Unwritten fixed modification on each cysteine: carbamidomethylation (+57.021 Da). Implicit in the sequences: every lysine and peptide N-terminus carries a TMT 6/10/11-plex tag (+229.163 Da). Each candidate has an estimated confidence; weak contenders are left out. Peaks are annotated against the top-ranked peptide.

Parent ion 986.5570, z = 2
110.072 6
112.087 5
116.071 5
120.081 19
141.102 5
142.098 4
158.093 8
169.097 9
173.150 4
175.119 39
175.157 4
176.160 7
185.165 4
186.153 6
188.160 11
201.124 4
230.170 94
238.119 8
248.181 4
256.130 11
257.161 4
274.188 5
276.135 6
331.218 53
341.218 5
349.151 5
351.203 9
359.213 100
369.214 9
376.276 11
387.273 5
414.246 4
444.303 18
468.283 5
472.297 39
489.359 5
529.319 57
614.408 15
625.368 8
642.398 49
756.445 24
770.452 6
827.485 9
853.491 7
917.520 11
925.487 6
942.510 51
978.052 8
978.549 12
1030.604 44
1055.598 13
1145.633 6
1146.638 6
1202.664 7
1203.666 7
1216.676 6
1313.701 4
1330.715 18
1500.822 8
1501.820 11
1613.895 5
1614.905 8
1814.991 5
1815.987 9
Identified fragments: 175.119 = y1, 274.188 = y2, 387.273 = y3, 770.452 = y7, 917.520 = y8, 1030.604 = y9, 1145.633 = y10, 1216.676 = y11, 1500.822 = y14, 1613.895 = y15, 359.213 = b1, 472.297 = b2, 529.319 = b3, 642.398 = b4, 756.445 = b5, 827.485 = b6, 942.510 = b7, 1055.598 = b8, 1202.664 = b9, 1330.715 = b10, 158.093 = y1-NH3, 257.161 = y2-NH3, 625.368 = y6-NH3, 925.487 = b7-NH3, 1313.701 = b10-NH3, 331.218 = a1, 444.303 = a2, 614.408 = a4, 978.052 = prec-NH3++, 141.102 = PA-CO internal, 169.097 = PA internal, 201.124 = SL internal, 238.119 = PAS-H2O internal, 256.130 = PAS internal, 276.135 = FQ internal, 369.214 = PASL internal, 468.283 = PASLV internal, 112.087 = Imm-R-NH3, 120.081 = Imm-F, 230.170 = intact tag, 978.549 = prec-NH3++ 13C, 1146.638 = y10 13C, 1203.666 = b9 13C, 1501.820 = y14 13C, 1614.905 = y15 13C
Proposed sequence: ELGLNADLFQPASLVR
Chance of being right: 99%
Elemental formula: C86[13C]4H147N22[15N]O26
Bond coverage: 13 of 15
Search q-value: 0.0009
From protein: E3 ubiquitin-protein ligase HECTD3 (Hectd3, Q3U487)
Organism: Mus musculus
Neutral mass: 1971.099 Da

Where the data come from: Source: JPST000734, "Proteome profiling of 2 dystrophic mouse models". The sample was prepared from Mus musculus. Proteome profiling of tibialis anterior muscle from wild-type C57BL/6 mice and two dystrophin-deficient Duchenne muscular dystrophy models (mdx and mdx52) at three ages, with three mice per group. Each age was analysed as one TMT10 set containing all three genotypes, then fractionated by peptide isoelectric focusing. The sample: strain: C57BL/6 background; material: tibialis anterior muscle; health: mixed: healthy and Duchenne muscular dystrophy models; time: 16 weeks of age; multiplexed genotypes: wild type, mdx, mdx52 (3 mice each); fraction: IEF fraction 33. enzyme=trypsin. The instrument was Q Exactive, and the fragmentation method was HCD.